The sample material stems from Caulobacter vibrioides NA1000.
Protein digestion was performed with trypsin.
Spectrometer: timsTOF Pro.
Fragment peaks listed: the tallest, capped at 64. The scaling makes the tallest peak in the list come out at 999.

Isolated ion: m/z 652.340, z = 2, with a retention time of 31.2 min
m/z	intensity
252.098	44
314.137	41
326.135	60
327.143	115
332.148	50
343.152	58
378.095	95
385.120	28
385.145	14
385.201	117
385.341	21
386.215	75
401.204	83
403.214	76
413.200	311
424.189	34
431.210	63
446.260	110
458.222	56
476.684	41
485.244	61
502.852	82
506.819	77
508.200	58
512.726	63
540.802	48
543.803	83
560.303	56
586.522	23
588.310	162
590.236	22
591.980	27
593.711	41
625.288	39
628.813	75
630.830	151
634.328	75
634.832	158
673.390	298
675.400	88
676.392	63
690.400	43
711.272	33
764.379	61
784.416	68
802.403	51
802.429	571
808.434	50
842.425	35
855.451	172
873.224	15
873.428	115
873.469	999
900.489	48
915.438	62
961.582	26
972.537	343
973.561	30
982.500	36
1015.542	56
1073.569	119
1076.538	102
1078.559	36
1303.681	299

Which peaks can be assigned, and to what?
b3-H2O: 314.137
b3: 332.148
TVAE internal: 401.204
b4-H2O: 413.200
b4: 431.210
y4: 446.260
y5: 560.303
y6: 673.390
y7-H2O: 784.416
y7: 802.429
y8-H2O: 855.451
y8: 873.469
y9: 972.537
y10: 1073.569
precursor: 1303.681

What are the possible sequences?
ETTVAELNDALK
Conf.: 99%
Close rivals: -

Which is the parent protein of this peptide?
Glyceraldehyde 3-phosphate dehydrogenase (CCNA_03358, A0A0H3CEP3), residues 252 to 263.

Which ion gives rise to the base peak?
Ion y8 is the peak at m/z 873.469: the last 8 residues (AELNDALK), charge 1+.

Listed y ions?
y4, y5, y6, y7, y8, y9 and y10.

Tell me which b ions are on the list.
b3 and b4.